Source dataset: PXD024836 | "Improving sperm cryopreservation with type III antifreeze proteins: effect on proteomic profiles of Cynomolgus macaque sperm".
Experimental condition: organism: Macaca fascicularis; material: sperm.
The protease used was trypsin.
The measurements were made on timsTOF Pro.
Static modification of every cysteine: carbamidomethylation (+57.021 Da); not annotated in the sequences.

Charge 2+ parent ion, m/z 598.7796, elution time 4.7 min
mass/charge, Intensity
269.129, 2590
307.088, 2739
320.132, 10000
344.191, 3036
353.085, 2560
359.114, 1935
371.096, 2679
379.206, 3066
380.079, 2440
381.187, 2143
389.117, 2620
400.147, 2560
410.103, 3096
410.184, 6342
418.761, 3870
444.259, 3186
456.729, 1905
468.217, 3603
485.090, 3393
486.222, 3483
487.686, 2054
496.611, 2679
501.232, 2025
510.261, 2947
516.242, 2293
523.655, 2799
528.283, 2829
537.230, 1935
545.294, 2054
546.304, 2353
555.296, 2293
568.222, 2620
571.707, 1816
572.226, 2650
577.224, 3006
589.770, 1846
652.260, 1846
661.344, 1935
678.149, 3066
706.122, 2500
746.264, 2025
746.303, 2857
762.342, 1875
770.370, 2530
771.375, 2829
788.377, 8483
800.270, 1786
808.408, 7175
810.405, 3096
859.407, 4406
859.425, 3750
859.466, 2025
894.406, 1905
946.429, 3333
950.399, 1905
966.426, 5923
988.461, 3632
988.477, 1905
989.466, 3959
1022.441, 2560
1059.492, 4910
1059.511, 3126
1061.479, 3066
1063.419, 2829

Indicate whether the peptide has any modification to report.
Modifications to report: none.

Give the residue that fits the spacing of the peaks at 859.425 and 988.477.
The difference is 129.052, which corresponds to glutamate (E), residue mass 129.043.

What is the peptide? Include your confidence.
- HAEAQDQLER: near certain

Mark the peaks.
545.294 -> y4; 788.377 -> y6; 859.425 -> y7; 988.477 -> y8; 1059.511 -> y9; 537.230 -> b5; 269.129 -> b5^2; 652.260 -> b6; 1022.441 -> b9; 528.283 -> y4-17; 770.370 -> y6-18; 771.375 -> y6-17; 486.222 -> y8-17^2; 320.132 -> b3-18; 589.770 -> prec-18^2

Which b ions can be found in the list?
b5, b6 and b9.

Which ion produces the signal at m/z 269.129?
Ion b5^2 is the peak at m/z 269.129: the first 5 residues (HAEAQ), charge 2+.